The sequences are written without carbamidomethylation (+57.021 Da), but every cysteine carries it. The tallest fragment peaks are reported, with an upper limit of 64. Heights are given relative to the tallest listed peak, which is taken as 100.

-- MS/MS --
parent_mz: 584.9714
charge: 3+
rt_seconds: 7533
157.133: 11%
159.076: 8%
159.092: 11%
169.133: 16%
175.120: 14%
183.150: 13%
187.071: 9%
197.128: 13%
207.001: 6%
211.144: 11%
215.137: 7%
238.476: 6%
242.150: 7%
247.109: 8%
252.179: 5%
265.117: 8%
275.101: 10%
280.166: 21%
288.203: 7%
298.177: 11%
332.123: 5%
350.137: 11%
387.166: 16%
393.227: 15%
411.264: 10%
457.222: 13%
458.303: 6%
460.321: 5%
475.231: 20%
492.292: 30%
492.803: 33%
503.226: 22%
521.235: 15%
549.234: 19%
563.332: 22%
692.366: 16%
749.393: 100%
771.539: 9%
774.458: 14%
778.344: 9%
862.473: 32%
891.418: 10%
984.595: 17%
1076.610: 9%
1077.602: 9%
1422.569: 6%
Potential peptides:
  EYGMPVTLIGEAVFAR, probability 0.99
Calculated monoisotopic mass: 1751.8916 Da
Precursor mass error: +0.4 ppm
Matched intensity: 57%
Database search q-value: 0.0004
Measured neutral mass: 1751.892 Da
Termini: one end was not made by the enzyme
Residues the ladder does not order: E1-G3, M4-V6, F14-A15
What each peak is:
m/z 175.120: y(1)+
m/z 393.227: y(3)+
m/z 492.292: y(4)+
m/z 563.332: y(5)+
m/z 692.366: y(6)+
m/z 749.393: y(7)+
m/z 862.473: y(8)+
m/z 1076.610: y(10)+
m/z 350.137: b(3)+
m/z 778.344: b(7)+
m/z 891.418: b(8)+
m/z 275.101: b(2)-H2O+
m/z 332.123: b(3)-H2O+
m/z 265.117: a(2)+
m/z 159.076: internal GE-CO
m/z 169.133: internal PV-CO
m/z 187.071: internal GE
m/z 197.128: internal PV
m/z 215.137: internal TL
m/z 280.166: internal PVT-H2O
m/z 298.177: internal PVT
m/z 411.264: internal PVTL

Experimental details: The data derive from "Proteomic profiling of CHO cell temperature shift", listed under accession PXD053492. The analysed material came from Cricetulus griseus. Sample conditions: strain: CHO-K1 (monoclonal antibody producing); material: cells; medium: SFM-II; treatment: temperature shift to 31 °C. Digestion protease: trypsin. The mass spectrometer used was Orbitrap Eclipse, with HCD as the fragmentation method.